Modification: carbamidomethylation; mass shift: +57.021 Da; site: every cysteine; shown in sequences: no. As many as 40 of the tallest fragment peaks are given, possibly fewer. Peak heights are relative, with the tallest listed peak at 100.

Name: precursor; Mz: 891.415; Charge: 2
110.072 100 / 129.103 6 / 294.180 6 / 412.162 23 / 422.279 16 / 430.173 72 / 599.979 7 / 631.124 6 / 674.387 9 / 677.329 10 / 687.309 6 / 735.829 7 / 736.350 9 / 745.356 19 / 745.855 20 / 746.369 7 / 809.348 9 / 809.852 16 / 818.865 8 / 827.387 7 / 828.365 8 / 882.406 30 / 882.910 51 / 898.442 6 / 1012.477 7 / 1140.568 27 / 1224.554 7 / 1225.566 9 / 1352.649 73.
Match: EYHPDKNPNAGDKFK and a sodium ion in place of a proton (+21.982 Da), position not fixed by the fragments
Estimated probability: 90%
From protein: DnaJ homolog subfamily A member 2 (DNAJA2, O60884) | Protein's organism: Homo sapiens
Interpreted peaks: 110.072 -> Imm-H, 129.103 -> y1-H2O, 294.180 -> y2, 412.162 -> b3-H2O, 422.279 -> y3, 430.173 -> b3, 735.829 -> b13-H2O++, 736.350 -> y13-H2O++, 745.356 -> y13++, 745.855 -> y13++ isotope, 809.348 -> b14-H2O++, 809.852 -> b14-NH3++, 882.406 -> precursor-H2O++, 882.910 -> precursor-NH3++, 898.442 -> y8, 1012.477 -> y9, 1140.568 -> y10, 1352.649 -> y12

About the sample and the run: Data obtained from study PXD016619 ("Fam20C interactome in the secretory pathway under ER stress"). organism=Homo sapiens. The study asks how the secretory pathway kinase Fam20C acts during ER stress. HepG2 cells expressing FLAG-tagged Fam20C were treated with DMSO or thapsigargin, and Fam20C-interacting proteins were immunoprecipitated and identified by LC-MS/MS. PDI immunoprecipitates were also analysed to map phosphorylation sites. Conditions of this sample: strain: HepG2; material: cells; genotype: FLAG-tagged Fam20C overexpression; extract: anti-FLAG immunoprecipitation, in-gel digest. The protein sample was treated with trypsin for digestion. MS/MS on Q Exactive, fragmentation by HCD.